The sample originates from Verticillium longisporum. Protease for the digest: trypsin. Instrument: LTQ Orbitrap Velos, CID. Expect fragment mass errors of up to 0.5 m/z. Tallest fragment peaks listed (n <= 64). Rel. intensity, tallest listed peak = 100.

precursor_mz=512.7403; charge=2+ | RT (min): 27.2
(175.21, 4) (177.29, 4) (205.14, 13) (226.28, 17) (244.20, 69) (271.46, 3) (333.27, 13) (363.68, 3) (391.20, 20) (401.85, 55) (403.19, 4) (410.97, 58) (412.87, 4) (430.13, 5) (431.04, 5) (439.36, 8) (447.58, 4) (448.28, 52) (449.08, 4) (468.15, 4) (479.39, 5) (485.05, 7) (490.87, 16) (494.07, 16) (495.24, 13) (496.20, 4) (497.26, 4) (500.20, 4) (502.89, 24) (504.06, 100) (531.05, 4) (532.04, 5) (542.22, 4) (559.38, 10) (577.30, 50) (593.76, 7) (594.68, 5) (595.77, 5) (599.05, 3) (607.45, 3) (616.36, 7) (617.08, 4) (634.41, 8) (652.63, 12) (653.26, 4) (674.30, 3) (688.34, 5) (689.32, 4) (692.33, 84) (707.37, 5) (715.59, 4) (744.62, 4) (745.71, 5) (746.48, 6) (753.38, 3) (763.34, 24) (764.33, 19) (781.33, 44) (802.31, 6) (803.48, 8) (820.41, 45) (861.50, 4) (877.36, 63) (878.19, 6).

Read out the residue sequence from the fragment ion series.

Charge 2+ and m/z 512.7403 put the neutral mass of the precursor at 1023.466 Da.

y series from the C-terminal end, starting value H2O + H+ (19.018):
y2 244.20: +225.18 = a gap, perhaps K/Q + P
y3 391.20: +147.00 = F
y4 448.28: +57.08 = G
y5 577.30: +129.02 = E
y6 692.33: +115.03 = D
y7 820.41: +128.08 = K/Q
y8 877.36: +56.95 = G
Taking the last y ion from MH+ leaves 147.11 = F

Starting from a proton (1.007), the b series reads from the N-terminus:
b2 205.14: +204.13 = a gap, perhaps F + G, or G + M(+15.99)
b3 333.27: +128.13 = K/Q
b? 634.41: +301.14 = a gap, perhaps D + W
b? 781.33: +146.92 = F
Going from the last b ion to the whole peptide (MH+ minus water): 225.13 = a gap, perhaps K/Q + P

Putting the steps together: FG(K/Q)DEGF<225.18>. This is not a full sequence.

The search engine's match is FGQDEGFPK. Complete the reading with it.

The gap of 225.18 is PK, calculated 225.148.
The whole peptide comes to 1023.466 Da, against 1023.466 measured.

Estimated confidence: near certain, 99%
Fragment annotation: {"parent-H2O++": 504.06, "y(6)": 692.33, "y(2)": 244.20, "y(8)": 877.36, "y(7)++": 410.97, "y(4)": 448.28, "y(5)": 577.30, "y(7)": 820.41, "b(7)": 781.33, "b(7)-H2O": 763.34, "y(3)": 391.20, "y(2)-H2O": 226.28, "b(2)": 205.14, "b(3)": 333.27, "y(5)-H2O or b(5)-H2O": 559.38, "y(8)++": 439.36, "b(6)": 634.41, "y(7)-NH3": 803.48, "b(6)-H2O": 616.36, "y(7)-H2O": 802.31, "y(8) M+1": 878.19, "y(4) M+1": 449.08, "a(7)": 753.38, "y(6)-H2O": 674.30}